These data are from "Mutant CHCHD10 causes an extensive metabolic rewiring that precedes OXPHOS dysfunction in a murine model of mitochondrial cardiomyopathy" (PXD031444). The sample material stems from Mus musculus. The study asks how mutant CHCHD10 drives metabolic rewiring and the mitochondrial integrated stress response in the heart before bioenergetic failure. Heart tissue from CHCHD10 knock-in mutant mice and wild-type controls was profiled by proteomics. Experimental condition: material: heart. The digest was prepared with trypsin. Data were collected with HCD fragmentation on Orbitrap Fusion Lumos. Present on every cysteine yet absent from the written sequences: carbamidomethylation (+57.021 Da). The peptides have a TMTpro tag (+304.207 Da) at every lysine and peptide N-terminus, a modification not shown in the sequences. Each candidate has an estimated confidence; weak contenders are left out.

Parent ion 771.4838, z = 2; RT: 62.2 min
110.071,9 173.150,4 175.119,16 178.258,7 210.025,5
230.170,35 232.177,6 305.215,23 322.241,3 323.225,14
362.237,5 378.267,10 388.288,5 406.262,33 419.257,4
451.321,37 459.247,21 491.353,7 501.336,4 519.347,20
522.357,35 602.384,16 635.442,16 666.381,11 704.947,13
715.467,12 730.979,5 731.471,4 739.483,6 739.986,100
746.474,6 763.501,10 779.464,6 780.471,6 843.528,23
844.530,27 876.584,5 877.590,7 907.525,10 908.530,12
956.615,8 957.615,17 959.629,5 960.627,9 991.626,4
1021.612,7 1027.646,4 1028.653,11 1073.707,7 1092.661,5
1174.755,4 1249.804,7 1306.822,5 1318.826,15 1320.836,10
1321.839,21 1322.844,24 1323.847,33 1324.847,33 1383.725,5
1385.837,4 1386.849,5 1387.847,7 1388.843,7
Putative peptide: TLM[Oxidation]LQIAK (high)
Modified residues: oxidation on M3
Matched intensity: 35%
Protein: Troponin I, cardiac muscle (Tnni3, P48787)
Organism: Mus musculus
Residues the ladder does not order: none
Fragment matches: 305.215 (intact tag), 378.267 (a1), 406.262 (b1), 451.321 (y1), 491.353 (a2), 501.336 (b2-H2O), 519.347 (b2), 522.357 (y2), 602.384 (b3-CH4SO), 635.442 (y3), 666.381 (b3), 715.467 (b4-CH4SO), 739.483 (p-CH4SO++), 746.474 (y4-NH3), 763.501 (y4), 779.464 (b4), 843.528 (b5-CH4SO), 876.584 (y5), 907.525 (b5), 956.615 (b6-CH4SO), 1027.646 (b7-CH4SO)